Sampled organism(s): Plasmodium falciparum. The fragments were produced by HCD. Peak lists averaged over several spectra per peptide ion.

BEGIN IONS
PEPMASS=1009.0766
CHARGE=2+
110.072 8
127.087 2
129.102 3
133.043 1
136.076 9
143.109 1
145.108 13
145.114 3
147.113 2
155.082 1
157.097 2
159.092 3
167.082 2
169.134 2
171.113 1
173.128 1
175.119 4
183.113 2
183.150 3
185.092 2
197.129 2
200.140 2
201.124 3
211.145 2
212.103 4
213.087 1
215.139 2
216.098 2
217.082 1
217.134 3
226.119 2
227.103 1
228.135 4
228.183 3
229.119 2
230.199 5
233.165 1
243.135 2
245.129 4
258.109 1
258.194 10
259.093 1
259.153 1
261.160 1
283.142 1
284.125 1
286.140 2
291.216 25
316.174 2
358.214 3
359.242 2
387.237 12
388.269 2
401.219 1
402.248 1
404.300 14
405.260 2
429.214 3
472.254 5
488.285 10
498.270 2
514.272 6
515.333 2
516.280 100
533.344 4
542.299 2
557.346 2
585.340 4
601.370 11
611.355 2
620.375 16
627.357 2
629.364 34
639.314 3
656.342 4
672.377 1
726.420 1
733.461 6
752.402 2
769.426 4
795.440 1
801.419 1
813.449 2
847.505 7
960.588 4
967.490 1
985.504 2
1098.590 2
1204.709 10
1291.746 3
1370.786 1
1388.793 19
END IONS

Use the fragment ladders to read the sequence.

The precursor's neutral mass is 2016.139 Da, given m/z 1009.0766 and charge 2+.

Take water plus a proton (19.018) as the start and read the y series from the C-terminus:
y1 291.216: +272.198 = K(+144.10)
y2 404.300: +113.084 = L/I
y3 533.344: +129.044 = E
y4 620.375: +87.031 = S
y5 733.461: +113.086 = L/I
y6 847.505: +114.044 = N
y7 960.588: +113.083 = L/I
y9 1204.709: +244.121 = a mass that would fit F + P, or L/I + M
y10 1291.746: +87.037 = S
y11 1388.793: +97.047 = P
Beyond the last y ion, up to the whole peptide (MH+): 628.35 = unidentified residues

b ladder, read from the N-terminal end, beginning with a proton (1.007):
b1 258.194: +257.187 = L/I with the terminal +144.10
b2 387.237: +129.043 = E
b3 516.280: +129.043 = E
b4 629.364: +113.084 = L/I
b5 726.420: +97.056 = P
b6 813.449: +87.029 = S

The steps fix (itraq4)-LEELPS[244.121 Da]LNLSELK(itraq4), where a mass stands for residues that they leave open. Read L as L or I.

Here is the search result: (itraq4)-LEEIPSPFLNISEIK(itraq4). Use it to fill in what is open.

The gap of 244.121 is PF, calculated 244.121.
The whole peptide comes to 2016.139 Da, against 2016.139 measured.

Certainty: firm
Matched peaks: y1 +K(itraq4) 291.216, y2 +I 404.300, y3 +E 533.344, y4 +S 620.375, y5 +I 733.461, y6 +N 847.505, y7 +L 960.588, y9 +PF 1204.709, y10 +S 1291.746, y11 +P 1388.793, b1 +(itraq4)-L 258.194, b2 +E 387.237, b3 +E 516.280, b4 +I 629.364, b5 +P 726.420, b6 +S 813.449, y3-H2O 515.333, y11-H2O 1370.786, b3-H2O 498.270, b4-H2O 611.355, b6-H2O 795.440, a1 230.199, a2 359.242, a3 488.285, a4 601.370, internal PS-CO 157.097, internal PS-H2O 167.082, internal IS-CO 173.128, internal IS-H2O 183.113, internal IP-CO 183.150, internal PS 185.092, internal LN-CO 200.140, internal IS 201.124, internal IP 211.145, internal EI-CO 215.139, internal SE 217.082, internal PF-CO 217.134, internal LN 228.135, internal FL-CO 233.165, internal EI 243.135, internal PF 245.129, internal EE 259.093, internal FL 261.160, internal PFL 358.214, internal PSPF 429.214, internal PFLN 472.254, internal PSPFL 542.299, internal PFLNI 585.340, internal PSPFLN 656.342, internal PFLNIS 672.377, tag ion 145.108